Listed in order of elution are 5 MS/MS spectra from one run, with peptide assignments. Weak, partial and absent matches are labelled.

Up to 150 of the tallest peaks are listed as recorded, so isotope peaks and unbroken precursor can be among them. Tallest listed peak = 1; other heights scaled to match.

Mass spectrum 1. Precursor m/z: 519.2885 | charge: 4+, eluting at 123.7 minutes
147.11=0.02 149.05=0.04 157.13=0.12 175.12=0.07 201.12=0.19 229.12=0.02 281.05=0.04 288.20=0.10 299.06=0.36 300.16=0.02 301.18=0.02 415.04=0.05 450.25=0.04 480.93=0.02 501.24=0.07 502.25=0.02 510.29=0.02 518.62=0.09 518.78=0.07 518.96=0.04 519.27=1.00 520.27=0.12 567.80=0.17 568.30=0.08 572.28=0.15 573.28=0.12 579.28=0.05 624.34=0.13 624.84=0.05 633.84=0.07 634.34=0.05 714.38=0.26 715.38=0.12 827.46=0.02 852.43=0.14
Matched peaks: {"147.11": "y1 +K", "301.18": "y3 +GP", "714.38": "y7", "827.46": "y8 +L", "229.12": "b2 +DI", "300.16": "b3 +A", "567.80": "b11++", "624.34": "b12++ +L", "201.12": "a2", "568.30": "b11++ iso1", "624.84": "b12++ iso1", "715.38": "y7 iso1"}
ID: DIAAKN[Deamidated]GRHVALLGDLQGPK
How sure: likely, 80%

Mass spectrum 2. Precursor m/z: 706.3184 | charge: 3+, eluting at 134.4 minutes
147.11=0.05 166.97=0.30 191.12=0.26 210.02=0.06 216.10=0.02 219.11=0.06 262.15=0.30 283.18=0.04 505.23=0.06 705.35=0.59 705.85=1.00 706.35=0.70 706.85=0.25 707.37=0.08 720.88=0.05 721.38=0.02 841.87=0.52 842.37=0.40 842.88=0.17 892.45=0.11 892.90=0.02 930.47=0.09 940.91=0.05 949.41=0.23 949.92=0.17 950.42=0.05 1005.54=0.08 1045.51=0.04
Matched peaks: {"262.15": "y2 +SR", "505.23": "y5 +GAD", "841.87": "y15++", "949.41": "y17++ +NT", "219.11": "b2 +AF", "216.10": "y4-NH3++", "940.91": "y17-NH3++", "191.12": "a2", "842.37": "y15++ iso1", "842.88": "y15++ iso2", "949.92": "y17++ iso1", "950.42": "y17++ iso2"}
ID: AFNTPSFVMRDTEDGADSR via the M+1 peak
How sure: toss-up, 60%

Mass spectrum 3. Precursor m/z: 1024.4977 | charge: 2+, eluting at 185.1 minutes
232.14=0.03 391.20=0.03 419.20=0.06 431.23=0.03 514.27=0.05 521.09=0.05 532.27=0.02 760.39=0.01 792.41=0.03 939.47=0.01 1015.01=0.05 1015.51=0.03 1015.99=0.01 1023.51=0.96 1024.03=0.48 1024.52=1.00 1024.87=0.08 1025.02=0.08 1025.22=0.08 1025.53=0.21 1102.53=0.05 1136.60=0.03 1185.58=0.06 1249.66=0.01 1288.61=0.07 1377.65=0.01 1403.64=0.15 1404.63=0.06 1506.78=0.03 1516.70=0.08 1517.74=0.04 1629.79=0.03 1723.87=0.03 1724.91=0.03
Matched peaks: {"792.41": "y8", "939.47": "y9 +F", "1102.53": "y10 +Y", "1288.61": "y12 +GE", "1403.64": "y13 +D", "1516.70": "y14 +I", "1629.79": "y15 +L", "419.20": "b4", "532.27": "b5 +L", "760.39": "b7 +ID", "514.27": "b5-H2O", "1015.99": "prec-NH3++", "431.23": "PGYL internal"}
ID: TPGYLIDGEYFSGTDLATK
How sure: likely, 75%
Not ruled out: TPGYLIDGEYFSASDLATK, long shot, 10%
More than one peptide fits the precursor and some of the fragments.

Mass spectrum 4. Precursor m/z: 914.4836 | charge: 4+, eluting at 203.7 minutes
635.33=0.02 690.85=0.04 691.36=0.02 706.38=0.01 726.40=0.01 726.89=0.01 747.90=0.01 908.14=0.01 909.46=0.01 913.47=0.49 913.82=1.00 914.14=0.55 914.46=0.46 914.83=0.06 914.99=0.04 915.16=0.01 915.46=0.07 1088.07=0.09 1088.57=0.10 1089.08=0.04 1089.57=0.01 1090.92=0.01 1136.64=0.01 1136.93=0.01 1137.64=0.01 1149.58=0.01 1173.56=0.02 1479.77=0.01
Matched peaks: {"635.33": "y5", "706.38": "y6 +A", "1088.07": "y19++", "1090.92": "y29+++", "690.85": "b12++", "1479.77": "b13 +V", "691.36": "b12++ iso1", "1088.57": "y19++ iso1", "1089.08": "y19++ iso2"}
ID: VFHSLIVHFENGVPVQIEDRYVNAAIAPDYLK via the M+1 peak
How sure: toss-up, 60%

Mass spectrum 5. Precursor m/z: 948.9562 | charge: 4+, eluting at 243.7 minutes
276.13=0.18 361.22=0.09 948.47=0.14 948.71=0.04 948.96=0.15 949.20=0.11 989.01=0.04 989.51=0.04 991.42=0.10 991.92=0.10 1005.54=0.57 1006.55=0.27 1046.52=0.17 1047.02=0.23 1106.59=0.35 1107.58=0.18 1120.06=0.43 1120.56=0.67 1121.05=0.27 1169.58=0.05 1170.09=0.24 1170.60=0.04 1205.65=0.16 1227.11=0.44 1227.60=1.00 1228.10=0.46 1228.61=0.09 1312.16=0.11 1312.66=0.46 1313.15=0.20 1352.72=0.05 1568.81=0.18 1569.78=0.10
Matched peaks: {"1005.54": "y8", "1106.59": "y9 +T", "1205.65": "y10 +V", "1352.72": "y11 +F", "1568.81": "y13 +SE", "991.42": "b16++", "991.92": "b16++ iso1", "1006.55": "y8 iso1", "1107.58": "y9 iso1"}
ID: NHFQSLQQHWDANEMDKISEFVTPQMLEFLK via the M+2 peak
How sure: toss-up, 55%

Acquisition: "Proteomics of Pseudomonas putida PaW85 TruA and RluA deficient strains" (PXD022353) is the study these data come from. The sample material stems from Pseudomonas putida KT2440. Conditions of this sample: strain: PaW85 (KT2440 isogenic); material: whole cells; genotype: truA deletion; medium: M9 glucose + casamino acids; time: mid-log phase. The protease here was trypsin. Source instrument: LTQ Orbitrap XL.